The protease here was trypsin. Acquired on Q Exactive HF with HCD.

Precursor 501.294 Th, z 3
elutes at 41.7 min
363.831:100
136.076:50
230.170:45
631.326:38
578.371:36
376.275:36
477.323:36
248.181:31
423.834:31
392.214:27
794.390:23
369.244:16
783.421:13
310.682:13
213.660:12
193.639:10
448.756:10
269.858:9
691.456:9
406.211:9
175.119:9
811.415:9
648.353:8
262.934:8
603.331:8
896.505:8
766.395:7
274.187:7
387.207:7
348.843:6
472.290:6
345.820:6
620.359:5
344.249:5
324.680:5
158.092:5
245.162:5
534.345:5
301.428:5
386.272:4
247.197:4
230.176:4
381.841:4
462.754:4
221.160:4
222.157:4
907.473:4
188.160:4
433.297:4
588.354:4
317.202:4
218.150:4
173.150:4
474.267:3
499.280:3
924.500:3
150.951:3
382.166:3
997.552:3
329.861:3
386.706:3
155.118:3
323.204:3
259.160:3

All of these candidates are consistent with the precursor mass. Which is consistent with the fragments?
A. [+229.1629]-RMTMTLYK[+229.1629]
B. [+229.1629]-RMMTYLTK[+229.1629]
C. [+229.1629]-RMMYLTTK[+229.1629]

C - [+229.1629]-RMMYLTTK[+229.1629]. Matched b and y ions by option: 4 for A, 7 for B and 13 for C.

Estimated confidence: firm, 99%
Explained peaks: 136.076 (Y immonium), 193.639 (b1^2), 230.170 (whole tag), 259.160 (b2^2), 324.680 (b3^2), 376.275 (y1), 386.272 (b1), 406.211 (b4^2), 462.754 (b5^2), 477.323 (y2), 578.371 (y3), 620.359 (a3), 631.326 (b3-17), 648.353 (b3), 691.456 (y4), 783.421 (a4), 794.390 (b4-17), 811.415 (b4), 896.505 (a5), 907.473 (b5-17), 924.500 (b5)